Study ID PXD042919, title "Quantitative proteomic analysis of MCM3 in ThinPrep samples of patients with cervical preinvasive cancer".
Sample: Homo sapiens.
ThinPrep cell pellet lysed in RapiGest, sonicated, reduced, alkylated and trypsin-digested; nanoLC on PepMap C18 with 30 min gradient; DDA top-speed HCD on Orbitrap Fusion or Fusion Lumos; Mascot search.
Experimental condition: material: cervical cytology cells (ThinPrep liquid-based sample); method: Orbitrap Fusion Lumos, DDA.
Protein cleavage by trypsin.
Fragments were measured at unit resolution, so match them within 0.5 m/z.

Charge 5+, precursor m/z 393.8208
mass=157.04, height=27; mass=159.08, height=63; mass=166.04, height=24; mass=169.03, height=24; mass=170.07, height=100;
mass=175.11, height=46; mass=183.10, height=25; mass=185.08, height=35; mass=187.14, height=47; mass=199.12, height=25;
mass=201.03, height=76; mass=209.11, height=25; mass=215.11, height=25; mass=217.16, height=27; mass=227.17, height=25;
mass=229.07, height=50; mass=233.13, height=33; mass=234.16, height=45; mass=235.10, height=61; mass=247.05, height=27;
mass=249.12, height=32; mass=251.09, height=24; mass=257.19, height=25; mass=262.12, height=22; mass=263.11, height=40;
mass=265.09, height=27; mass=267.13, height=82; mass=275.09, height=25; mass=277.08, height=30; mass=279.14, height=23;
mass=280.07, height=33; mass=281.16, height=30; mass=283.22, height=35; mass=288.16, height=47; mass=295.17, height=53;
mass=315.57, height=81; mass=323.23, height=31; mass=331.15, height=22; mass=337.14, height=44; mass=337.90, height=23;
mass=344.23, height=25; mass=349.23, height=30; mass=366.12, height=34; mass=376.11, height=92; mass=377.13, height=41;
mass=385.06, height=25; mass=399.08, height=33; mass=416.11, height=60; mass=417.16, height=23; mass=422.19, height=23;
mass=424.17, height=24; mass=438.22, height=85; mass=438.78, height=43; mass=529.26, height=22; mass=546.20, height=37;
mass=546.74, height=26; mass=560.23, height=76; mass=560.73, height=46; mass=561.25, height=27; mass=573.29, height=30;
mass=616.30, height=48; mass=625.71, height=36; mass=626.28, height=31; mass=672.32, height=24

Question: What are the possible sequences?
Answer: {"RARPHAWPFMVSLQLR": "99%"}

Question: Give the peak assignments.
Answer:
157.04 y1-H2O
159.08 Imm-W
175.11 y1
265.09 y4++
288.16 y2
416.11 y3
417.16 y3 13C
529.26 y4
546.20 y9++
560.23 b9++ or b14+++
616.30 y5
625.71 b10++
672.32 b6-NH3

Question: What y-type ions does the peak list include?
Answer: y1, y2, y3, y4, y5 and y9.